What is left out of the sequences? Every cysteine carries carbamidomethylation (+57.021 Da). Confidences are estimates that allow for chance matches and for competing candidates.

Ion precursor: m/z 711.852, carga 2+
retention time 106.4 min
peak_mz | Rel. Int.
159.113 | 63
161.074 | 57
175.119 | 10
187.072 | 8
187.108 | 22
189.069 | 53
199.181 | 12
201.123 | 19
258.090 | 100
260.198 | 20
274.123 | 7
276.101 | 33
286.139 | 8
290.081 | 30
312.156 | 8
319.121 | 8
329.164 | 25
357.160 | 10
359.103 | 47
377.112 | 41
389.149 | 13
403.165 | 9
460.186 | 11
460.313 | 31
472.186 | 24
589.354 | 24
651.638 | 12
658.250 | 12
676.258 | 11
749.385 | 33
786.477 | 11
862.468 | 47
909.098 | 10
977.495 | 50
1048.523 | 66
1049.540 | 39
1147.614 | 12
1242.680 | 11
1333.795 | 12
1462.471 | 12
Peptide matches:
1. GMSVADLCESILK | 0.99
Molecular formula: C59H103N15O21S2
Share of listed intensity explained: 78%
Backbone bonds with an ion: 9 of 12
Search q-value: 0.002
Termini: one end was not made by the enzyme
Stretches of unproven order: G1-M2, S10-I11, L12-K13
What each peak is: 258.090 -> b3-H2O, 1048.523 -> y9, 159.113 -> internal-SV-CO, 161.074 -> a2, 189.069 -> b2, 977.495 -> y8, 862.468 -> y7, 359.103 -> internal-CES-H2O, 377.112 -> internal-CES, 276.101 -> b3, 749.385 -> y6, 460.313 -> y4, 290.081 -> internal-CE, 589.354 -> y5, 187.108 -> internal-SV, 260.198 -> y2, 201.123 -> internal-SI, 389.149 -> internal-DLC, 460.186 -> internal-ADLC, 357.160 -> b4-H2O, 403.165 -> internal-LCE, 187.072 -> internal-AD, 286.139 -> internal-VAD, 274.123 -> internal-LC

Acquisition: The sample: organism: Carassius carassius. The protein sample was treated with trypsin for digestion. What were the spectra measured on? Q Exactive.